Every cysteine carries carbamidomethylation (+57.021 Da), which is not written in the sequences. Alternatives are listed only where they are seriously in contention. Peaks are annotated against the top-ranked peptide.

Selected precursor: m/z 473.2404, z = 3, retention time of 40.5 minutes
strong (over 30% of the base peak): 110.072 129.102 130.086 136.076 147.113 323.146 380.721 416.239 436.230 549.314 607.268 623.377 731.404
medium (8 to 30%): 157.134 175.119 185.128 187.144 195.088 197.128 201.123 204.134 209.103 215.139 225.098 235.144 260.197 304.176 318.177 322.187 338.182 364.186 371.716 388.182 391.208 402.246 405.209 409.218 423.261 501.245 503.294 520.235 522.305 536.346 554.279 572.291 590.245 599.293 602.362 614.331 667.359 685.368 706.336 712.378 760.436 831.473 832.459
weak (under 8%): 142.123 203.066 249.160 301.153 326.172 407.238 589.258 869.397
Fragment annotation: 136.076: imm. Y, 607.268: y6, 110.072: imm. H, 147.113: y1, 129.102: y1-H2O, 130.086: y1-NH3, 436.230: b4, 323.146: b3, 549.314: b5, 405.209: y4, 712.378: b6, 706.336: y7, 195.088: b2, 520.235: y5, 204.134: y2, 318.177: y3, 388.182: y4-NH3, 590.245: y6-NH3, 869.397: y8, 203.066: int(SD), 589.258: y6-H2O, 301.153: y3-NH3
Top hit: GHQILYVSDSNGK (near certain)
Elemental formula: C61H96N18O21
Cleavages seen: 11 of 12
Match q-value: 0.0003
Species: Segatella baroniae
Precursor neutral mass: 1416.699 Da
Apparently also in the isolation window: LAHSIYLK/2 at m/z 472.78, with 185.128: b2, 260.197: y2, 322.187: b3, 409.218: b4, 423.261: y3, 522.305: b5, 536.346: y4, 623.377: y5, 685.368: b6, 760.436: y6, 831.473: y7

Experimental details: The sample was taken from Segatella baroniae B14. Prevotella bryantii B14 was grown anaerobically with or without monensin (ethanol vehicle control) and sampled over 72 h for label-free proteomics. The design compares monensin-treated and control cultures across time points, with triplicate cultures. Sample conditions: strain: B14; material: cells; medium: M2-B. Protein digestion was performed with trypsin. Fragmentation by HCD; spectra measured on Q Exactive HF.